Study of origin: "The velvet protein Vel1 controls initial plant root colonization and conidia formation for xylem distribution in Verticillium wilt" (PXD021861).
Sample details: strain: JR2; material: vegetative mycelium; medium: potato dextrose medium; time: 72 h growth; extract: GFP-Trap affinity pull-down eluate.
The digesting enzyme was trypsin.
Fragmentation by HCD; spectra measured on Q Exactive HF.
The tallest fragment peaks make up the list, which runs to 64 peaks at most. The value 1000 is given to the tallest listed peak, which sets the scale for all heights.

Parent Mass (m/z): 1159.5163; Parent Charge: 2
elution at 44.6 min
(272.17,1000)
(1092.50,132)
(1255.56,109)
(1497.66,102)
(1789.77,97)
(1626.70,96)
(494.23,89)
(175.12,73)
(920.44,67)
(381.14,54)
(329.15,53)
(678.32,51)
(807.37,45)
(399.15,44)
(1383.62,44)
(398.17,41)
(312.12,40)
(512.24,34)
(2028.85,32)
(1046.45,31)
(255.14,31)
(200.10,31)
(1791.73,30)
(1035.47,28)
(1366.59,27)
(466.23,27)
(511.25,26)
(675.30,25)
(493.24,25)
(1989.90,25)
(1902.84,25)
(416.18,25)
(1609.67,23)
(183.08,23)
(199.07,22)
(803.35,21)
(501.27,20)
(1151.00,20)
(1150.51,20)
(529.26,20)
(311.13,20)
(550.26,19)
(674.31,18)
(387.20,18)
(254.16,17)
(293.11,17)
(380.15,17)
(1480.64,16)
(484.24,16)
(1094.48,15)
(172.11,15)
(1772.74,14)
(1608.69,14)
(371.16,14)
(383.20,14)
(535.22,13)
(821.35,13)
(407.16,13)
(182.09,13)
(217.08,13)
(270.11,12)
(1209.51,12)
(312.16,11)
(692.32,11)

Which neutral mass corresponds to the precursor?
With 1.00728 as the proton mass, (m/z − 1.00728) × 2 = 2317.018 Da.

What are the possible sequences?
QAESLYENQYGDLEQYDPR
Reliability: high

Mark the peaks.
a2 at 172.11 | y1 at 175.12 | b2-18 at 182.09 | b2-17 at 183.08 | int ES-18 at 199.07 | b2 at 200.10 | int ES at 217.08 | y2-18 at 254.16 | y2-17 at 255.14 | y2 at 272.17 | int YE at 293.11 | b3-18 at 311.13 | b3-17 at 312.12 | b3 at 329.15 | y3 at 387.20 | b4-18 at 398.17 | b4-17 at 399.15 | int YEN at 407.16 | b4 at 416.18 | a5 at 501.27 | b5-18 at 511.25 | b5-17 at 512.24 | b5 at 529.26 | int YENQ at 535.22 | y4 at 550.26 | b6-18 at 674.31 | b6-17 at 675.30 | y5 at 678.32 | b6 at 692.32 | b7-18 at 803.35 | y6 at 807.37 | y7 at 920.44 | y8 at 1035.47 | b9-17 at 1046.45 | y9 at 1092.50 | precursor-18^2+ at 1150.51 | precursor-17^2+ at 1151.00 | b10-17 at 1209.51 | y10 at 1255.56 | y11-17 at 1366.59 | y11 at 1383.62 | y12-17 at 1480.64 | y12 at 1497.66 | y13-18 at 1608.69 | y13-17 at 1609.67 | y13 at 1626.70 | y14-17 at 1772.74 | y14 at 1789.77 | y15 at 1902.84 | y16 at 1989.90 | b17-18 at 2028.85

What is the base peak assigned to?
The annotation at m/z 272.17 is y2, which stands for the last 2 residues (PR), charge 1+.

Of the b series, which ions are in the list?
b2, b3, b4, b5 and b6.

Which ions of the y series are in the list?
y1, y2, y3, y4, y5, y6, y7, y8, y9, y10, y11, y12, y13, y14, y15 and y16.